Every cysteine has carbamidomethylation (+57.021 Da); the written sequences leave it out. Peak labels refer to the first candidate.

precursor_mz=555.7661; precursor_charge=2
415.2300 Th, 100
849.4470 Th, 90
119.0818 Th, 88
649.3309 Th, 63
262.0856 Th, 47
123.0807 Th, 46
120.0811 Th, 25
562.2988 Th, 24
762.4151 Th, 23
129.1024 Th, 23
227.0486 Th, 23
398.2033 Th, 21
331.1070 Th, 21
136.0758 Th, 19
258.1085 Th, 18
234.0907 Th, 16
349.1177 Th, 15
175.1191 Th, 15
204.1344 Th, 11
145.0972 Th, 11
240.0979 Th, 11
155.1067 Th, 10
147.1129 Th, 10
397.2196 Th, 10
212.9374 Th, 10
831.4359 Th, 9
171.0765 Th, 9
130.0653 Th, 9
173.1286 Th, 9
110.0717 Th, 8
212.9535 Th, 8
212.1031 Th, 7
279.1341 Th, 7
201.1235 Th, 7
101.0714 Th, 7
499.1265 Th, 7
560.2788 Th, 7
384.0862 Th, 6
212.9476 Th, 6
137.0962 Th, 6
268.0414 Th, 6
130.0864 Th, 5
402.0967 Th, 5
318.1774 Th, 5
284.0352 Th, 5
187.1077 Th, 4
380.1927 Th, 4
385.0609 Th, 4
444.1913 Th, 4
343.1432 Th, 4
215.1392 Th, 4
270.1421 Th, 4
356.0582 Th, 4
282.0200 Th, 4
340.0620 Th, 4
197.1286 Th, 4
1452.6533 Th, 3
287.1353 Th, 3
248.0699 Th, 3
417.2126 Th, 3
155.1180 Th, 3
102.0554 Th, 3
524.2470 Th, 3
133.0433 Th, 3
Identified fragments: imm F at 120.08; y1-18 at 129.10; y1-17 at 130.09; imm C(cam) at 133.04; y1 at 147.11; internal SI-28 at 173.13; y2-17 at 187.11; internal SI at 201.12; y2 at 204.13; internal PN at 212.10; a2 at 234.09; internal CS at 248.07; b2 at 262.09; y3 at 318.18; b3-18 at 331.11; b3 at 349.12; y4-18 at 397.22; y4-17 at 398.20; y4 at 415.23; b4-18 at 444.19; y5 at 562.30; y6 at 649.33; y7 at 762.42; y8-18 at 831.44; y8 at 849.45
First choice: TCSISFPNGK [99%]
PTMs: only the fixed ones | Molecular formula: C47H75N13O16S | Monoisotopic mass: 1109.5175 Da | Intensity explained: 58% | Cleavages seen: 8 of 9 | Order taken from the database: T1-C2

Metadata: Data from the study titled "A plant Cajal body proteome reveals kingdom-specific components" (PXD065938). Sample origin: Nicotiana benthamiana. The sample: material: leaf; extract: streptavidin-enriched biotinylated proteins; treatment: biotin labelling; method: Q Exactive HF, top7; pooled peak list. The protease used was trypsin. Multiply charged fragments may be listed at their singly charged m/z, since the data were charge-deconvoluted.